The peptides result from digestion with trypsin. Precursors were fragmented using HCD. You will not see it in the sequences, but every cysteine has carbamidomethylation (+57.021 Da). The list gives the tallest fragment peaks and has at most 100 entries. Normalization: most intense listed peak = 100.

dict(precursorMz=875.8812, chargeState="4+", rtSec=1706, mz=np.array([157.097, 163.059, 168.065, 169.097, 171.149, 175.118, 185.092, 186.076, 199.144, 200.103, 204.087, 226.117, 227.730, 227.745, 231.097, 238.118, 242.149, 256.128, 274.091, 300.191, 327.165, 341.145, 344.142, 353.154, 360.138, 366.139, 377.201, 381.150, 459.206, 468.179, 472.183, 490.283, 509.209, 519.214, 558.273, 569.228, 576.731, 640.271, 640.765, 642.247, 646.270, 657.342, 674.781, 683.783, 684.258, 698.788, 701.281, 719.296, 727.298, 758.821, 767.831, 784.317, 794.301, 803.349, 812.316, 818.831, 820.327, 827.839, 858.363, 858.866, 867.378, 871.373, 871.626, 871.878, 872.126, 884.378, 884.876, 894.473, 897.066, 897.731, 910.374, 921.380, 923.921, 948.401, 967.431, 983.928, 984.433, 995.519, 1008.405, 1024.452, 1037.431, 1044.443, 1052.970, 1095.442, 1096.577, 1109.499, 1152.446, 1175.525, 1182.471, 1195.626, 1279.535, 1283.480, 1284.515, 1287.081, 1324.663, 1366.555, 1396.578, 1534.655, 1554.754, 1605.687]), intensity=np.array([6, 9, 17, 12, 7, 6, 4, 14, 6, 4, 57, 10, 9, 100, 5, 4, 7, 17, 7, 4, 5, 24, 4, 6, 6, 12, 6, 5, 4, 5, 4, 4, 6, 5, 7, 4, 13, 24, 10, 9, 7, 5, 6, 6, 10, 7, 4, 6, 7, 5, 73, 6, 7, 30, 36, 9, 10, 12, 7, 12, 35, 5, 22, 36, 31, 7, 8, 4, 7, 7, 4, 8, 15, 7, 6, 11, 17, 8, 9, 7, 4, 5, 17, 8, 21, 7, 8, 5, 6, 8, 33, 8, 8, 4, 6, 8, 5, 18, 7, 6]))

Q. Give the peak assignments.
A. y1 +R = 175.12, y4 +CSS = 509.21, y5 +H = 646.27, y7 +SS = 820.33, y8 +T = 921.38, y9 +S = 1008.41, y10 +S = 1095.44, y11 +S = 1182.47, y12 +P = 1279.54, y12 2+ = 640.27, y13 +S = 1366.56, y13 2+ = 683.78, y14 2+ +A = 719.30, y15 +P = 1534.66, y15 2+ = 767.83, y16 +A = 1605.69, y16 2+ = 803.35, y17 2+ +Q = 867.38, y18 2+ +L = 923.92, y19 2+ +S = 967.43, y20 2+ +N = 1024.45, y21 2+ +G = 1052.97, y22 2+ +L = 1109.50, y26 3+ = 897.07, b4 = 381.15, b5 +S = 468.18, b6 +T = 569.23, b7 +D = 684.26, b8 +Q = 812.32, b10 +PQ = 1037.43, b10 2+ = 519.21, b11 +D = 1152.45, b11 2+ = 576.73, b12 +M = 1283.48, b12 2+ = 642.25, b13 +L = 1396.58, b13 2+ = 698.79, b14 2+ +G = 727.30, b15 2+ +N = 784.32, b16 2+ +S = 827.84, b17 2+ +L = 884.38, b18 2+ +Q = 948.40, b19 2+ +A = 983.93, y13-H2O 2+ = 674.78, y15-H2O 2+ = 758.82, y17-H2O 2+ = 858.36, y17-NH3 2+ = 858.87, y21-NH3 2+ = 1044.44, b8-H2O = 794.30, b16-H2O 2+ = 818.83, a4 = 353.15, parent-H2O 4+ = 871.37, parent-NH3 4+ = 871.63, SP-CO internal = 157.10, AP internal = 169.10, SP internal = 185.09, QA internal = 200.10, QP internal = 226.12, PAS-H2O internal = 238.12, LQ internal = 242.15, PAS internal = 256.13, APAS internal = 327.17, DQP internal = 341.15, PQDM internal = 472.18, parent-NH3 4+ isotope = 871.88, parent-NH3 4+ 2nd isotope = 872.13, b17 2+ isotope = 884.88, b19 2+ isotope = 984.43

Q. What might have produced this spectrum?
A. AN(deam)GHSTDQPQDMLGNSLQAPASPSSSTSSHCSSR
Estimated probability: 0.95
Lower-ranked matches: none found

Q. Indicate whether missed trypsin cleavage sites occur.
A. Missed cleavages: none.

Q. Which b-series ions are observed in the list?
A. b4, b5, b6, b7, b8, b10, b11, b12, b13, b14, b15, b16, b17, b18 and b19.

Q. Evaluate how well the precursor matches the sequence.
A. Referenced to the computed m/z of 875.8814, the error is -0.2 ppm.

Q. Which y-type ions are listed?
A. y1, y4, y5, y7, y8, y9, y10, y11, y12, y13, y14, y15, y16, y17, y18, y19, y20, y21, y22 and y26.